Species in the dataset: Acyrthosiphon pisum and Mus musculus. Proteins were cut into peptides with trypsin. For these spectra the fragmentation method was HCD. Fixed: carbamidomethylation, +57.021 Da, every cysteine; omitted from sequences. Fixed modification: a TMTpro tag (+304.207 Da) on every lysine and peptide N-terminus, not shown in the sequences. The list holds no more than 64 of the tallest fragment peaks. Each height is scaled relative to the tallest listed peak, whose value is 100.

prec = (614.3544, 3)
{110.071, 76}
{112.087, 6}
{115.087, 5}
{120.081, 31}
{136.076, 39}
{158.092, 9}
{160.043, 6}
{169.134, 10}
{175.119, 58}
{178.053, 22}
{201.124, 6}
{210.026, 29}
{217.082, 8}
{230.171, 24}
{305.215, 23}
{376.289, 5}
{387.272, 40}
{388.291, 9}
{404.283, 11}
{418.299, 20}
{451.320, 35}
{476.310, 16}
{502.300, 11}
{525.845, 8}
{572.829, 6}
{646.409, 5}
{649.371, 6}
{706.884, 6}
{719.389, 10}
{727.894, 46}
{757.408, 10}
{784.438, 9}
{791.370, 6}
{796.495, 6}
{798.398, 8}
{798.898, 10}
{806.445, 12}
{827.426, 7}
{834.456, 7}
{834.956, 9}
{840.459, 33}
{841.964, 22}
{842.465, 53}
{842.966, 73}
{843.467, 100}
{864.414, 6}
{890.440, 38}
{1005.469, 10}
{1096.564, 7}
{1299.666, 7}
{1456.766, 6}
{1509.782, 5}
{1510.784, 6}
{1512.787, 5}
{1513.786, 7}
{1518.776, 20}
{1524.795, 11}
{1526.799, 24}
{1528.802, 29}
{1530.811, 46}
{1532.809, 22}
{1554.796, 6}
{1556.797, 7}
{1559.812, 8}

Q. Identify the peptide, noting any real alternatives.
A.
1. VKDVCEDLVR, near certain, 99%

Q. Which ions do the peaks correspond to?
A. 175.12 -> y1; 387.27 -> y3; 502.30 -> y4; 791.37 -> y6; 890.44 -> y7; 1005.47 -> y8; 719.39 -> y9++; 404.28 -> b1; 476.31 -> b3++; 525.85 -> b4++; 727.89 -> b7++; 784.44 -> b8++; 158.09 -> y1-NH3; 376.29 -> a1; 112.09 -> Imm-R-NH3; 305.22 -> whole tag

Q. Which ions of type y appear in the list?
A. y1, y3, y4, y6, y7, y8 and y9.

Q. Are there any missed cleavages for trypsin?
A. 1: after K2.

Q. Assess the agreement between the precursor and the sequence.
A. The computed m/z is 614.3531; the error is therefore +2.2 ppm.

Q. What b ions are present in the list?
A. b1, b3, b4, b7 and b8.